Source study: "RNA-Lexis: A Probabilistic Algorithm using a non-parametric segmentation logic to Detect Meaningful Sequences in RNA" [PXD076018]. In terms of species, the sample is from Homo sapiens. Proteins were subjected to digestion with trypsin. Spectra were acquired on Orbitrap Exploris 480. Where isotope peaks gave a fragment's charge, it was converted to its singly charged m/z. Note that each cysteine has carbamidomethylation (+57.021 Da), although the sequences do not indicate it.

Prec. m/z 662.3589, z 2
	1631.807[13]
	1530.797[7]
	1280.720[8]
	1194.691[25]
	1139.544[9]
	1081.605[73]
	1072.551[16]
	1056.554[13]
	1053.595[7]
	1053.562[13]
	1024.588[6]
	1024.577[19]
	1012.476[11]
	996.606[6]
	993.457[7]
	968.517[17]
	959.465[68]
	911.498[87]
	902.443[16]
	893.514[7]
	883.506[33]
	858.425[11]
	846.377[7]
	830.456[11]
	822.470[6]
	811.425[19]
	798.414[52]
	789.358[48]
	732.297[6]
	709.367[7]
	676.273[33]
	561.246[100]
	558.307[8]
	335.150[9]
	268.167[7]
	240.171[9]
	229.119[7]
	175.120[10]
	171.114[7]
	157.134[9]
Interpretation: no confident match
Measured neutral mass: 1322.703 Da